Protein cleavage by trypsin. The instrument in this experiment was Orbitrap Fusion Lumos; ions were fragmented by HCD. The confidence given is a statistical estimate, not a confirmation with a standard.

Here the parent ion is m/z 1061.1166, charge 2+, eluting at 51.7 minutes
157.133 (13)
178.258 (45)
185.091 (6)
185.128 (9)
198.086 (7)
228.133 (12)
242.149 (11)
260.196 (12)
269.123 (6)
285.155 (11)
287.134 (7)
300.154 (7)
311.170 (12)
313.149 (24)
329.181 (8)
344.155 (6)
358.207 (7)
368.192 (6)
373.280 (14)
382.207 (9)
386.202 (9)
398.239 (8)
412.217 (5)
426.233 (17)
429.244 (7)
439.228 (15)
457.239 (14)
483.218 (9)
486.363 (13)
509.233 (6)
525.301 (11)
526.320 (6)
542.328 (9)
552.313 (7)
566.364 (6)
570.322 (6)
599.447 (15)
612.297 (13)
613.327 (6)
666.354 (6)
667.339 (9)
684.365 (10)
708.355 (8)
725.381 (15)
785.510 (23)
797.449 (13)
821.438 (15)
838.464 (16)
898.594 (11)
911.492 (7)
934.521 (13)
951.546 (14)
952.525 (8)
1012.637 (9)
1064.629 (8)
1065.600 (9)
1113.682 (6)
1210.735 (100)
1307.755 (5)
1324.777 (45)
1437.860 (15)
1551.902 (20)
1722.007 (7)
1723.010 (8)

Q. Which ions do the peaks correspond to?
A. 260.196 = y2 | 373.280 = y3 | 486.363 = y4 | 599.447 = y5 | 785.510 = y7 | 898.594 = y8 | 1012.637 = y9 | 1113.682 = y10 | 1210.735 = y11 | 1324.777 = y12 | 1437.860 = y13 | 1551.902 = y14 | 1722.007 = y16 | 185.128 = b2 | 242.149 = b3 | 329.181 = b4 | 457.239 = b6 | 570.322 = b7 | 684.365 = b8 | 797.449 = b9 | 911.492 = b10 | 1307.755 = y12-NH3 | 311.170 = b4-H2O | 382.207 = b5-H2O | 439.228 = b6-H2O | 552.313 = b7-H2O | 666.354 = b8-H2O | 667.339 = b8-NH3 | 157.133 = a2 | 429.244 = a6 | 542.328 = a7 | 228.133 = internal LN | 285.155 = internal GLN | 300.154 = internal LGE | 313.149 = internal NPT | 386.202 = internal TNLG | 398.239 = internal GLNL | 426.233 = internal LNPT | 612.297 = internal PTNLGE | 1723.010 = y16 isotope

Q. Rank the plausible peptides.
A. AIGSAGLNLNPTNLGELLLIK (prob. 99%)

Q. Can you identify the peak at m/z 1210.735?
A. The identity of the m/z 1210.735 peak is y11: the last 11 residues (PTNLGELLLIK), charge 1+.